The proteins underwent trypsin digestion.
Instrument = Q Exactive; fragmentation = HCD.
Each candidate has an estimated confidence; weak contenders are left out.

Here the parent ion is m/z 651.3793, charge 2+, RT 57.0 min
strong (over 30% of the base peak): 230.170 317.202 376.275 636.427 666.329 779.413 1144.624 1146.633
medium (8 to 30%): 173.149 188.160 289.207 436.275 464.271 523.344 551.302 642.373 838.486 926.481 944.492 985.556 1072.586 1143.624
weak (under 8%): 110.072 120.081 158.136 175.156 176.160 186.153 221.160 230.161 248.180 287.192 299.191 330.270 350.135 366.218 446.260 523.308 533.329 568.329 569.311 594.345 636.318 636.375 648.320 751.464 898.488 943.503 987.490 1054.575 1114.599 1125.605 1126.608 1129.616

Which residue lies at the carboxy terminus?
Lysine (K).

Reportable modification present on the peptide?
Yes, modified as follows: a TMT 6/10/11-plex tag on the N-terminus and a TMT 6/10/11-plex tag on K7.

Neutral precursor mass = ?
1300.744 Da = 2 × (m/z − 1.00728).

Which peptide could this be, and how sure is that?
(+229.16)-SFSDLFK(+229.16)
Confidence: 99%

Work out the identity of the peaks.
376.275 (y1), 523.344 (y2), 636.427 (y3), 838.486 (y5), 985.556 (y6), 317.202 (b1), 464.271 (b2), 551.302 (b3), 666.329 (b4), 779.413 (b5), 926.481 (b6), 446.260 (b2-H2O), 648.320 (b4-H2O), 289.207 (a1), 436.275 (a2), 523.308 (a3), 898.488 (a6), 642.373 (p-H2O²⁺), 350.135 (internal FSD), 120.081 (F immonium), 230.170 (tag ion)

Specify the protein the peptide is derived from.
Transforming, acidic coiled-coil containing protein 3 (Tacc3, A0A8I5Y652), residues 580 to 586.

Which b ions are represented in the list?
b1, b2, b3, b4, b5 and b6.

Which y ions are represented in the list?
y1, y2, y3, y5 and y6.

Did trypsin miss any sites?
The peptide contains none.